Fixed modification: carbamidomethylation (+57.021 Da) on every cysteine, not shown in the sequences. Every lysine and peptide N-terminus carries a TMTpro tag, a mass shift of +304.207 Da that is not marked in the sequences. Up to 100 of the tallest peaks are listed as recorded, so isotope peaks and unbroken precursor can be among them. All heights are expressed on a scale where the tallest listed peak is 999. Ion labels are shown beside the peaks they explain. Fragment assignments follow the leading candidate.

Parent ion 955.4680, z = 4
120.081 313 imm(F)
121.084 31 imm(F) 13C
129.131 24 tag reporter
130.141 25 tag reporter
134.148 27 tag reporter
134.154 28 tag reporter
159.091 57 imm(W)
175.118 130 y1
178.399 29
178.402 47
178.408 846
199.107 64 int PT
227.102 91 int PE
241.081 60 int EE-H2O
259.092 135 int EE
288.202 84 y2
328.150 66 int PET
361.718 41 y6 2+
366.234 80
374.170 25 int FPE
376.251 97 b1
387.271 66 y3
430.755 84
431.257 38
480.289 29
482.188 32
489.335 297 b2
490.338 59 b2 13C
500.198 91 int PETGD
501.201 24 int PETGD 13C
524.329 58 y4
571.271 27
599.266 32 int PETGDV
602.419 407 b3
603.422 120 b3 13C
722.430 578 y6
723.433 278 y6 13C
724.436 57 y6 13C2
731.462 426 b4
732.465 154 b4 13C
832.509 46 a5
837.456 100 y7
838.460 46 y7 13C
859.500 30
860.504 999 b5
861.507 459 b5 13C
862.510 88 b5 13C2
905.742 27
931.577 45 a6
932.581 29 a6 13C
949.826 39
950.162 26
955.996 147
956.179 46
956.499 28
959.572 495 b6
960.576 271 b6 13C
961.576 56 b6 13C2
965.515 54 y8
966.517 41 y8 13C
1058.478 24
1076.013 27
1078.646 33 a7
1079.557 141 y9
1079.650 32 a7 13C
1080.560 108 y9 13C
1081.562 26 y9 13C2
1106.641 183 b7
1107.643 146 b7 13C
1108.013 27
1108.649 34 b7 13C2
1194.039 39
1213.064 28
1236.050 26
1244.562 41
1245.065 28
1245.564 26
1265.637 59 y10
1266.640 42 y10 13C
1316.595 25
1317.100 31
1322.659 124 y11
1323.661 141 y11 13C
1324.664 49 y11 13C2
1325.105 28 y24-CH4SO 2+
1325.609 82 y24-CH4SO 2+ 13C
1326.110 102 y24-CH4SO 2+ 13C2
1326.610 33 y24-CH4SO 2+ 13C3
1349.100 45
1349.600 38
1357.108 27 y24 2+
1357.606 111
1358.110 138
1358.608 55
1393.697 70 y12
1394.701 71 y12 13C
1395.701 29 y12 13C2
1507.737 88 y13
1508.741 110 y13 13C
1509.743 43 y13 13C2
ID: ALIEEVFPETGDVM[Oxidation]CNSVNAGWNQDPTHVIR
Confidence in the match: 99%
Explained intensity: 79%
Cleavages seen: 19 of 30
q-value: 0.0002
From protein: BTB/POZ domain-containing protein KCTD15 (KCTD15, Q96SI1)
Neutral mass: 3817.843 Da
Order taken from the database: P8-V18, P26-T27

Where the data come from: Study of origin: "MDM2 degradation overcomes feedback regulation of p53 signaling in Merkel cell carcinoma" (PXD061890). The material is from Homo sapiens. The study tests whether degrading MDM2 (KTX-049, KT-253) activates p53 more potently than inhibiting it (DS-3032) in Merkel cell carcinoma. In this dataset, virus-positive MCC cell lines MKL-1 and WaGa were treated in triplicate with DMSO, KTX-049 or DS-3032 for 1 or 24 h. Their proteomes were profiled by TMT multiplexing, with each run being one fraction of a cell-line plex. Digested with trypsin. For these measurements the instrument was Orbitrap Fusion Lumos and fragmentation was done by HCD.